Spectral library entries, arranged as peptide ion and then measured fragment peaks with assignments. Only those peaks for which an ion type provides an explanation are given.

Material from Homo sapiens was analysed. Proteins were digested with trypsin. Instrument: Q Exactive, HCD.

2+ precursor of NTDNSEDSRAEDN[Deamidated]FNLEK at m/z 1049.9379
1. 129.102|100% <y1-18>
2. 147.112|59% <y1>
3. 258.144|53% <y2-18>
4. 120.080|47% <immonium F>
5. 1041.428|43% <parent-17^2>
6. 130.086|39% <y1-17>
7. 650.344|34% <y5>
8. 216.097|34% <b2>
9. 1449.531|33% <b13>
10. 276.155|29% <y2>
11. 1334.505|26% <b12>
12. 765.374|23% <y6>
13. 188.102|19% <a2>
14. 389.238|18% <y3>
15. 1040.937|18% <parent-18^2>
16. 262.118|16% <int FN>
17. 199.072|16% <b2-17>
18. 884.882|15% <y15^2>
19. 503.283|14% <y4>
20. 1323.626|12% <y11>
21. 200.139|11% <int NL-28>
22. 1710.648|11% <b15>
23. 198.087|10% <b2-18>
24. 1596.606|9% <b14>
25. 331.123|9% <b3>
26. 776.265|8% <b7>
27. 228.134|8% <int NL>
28. 313.115|7% <b3-18>
29. 1317.472|7% <b12-17>
30. 377.147|7% <int N[Deamidated]FN>
Reliability: confident, 99%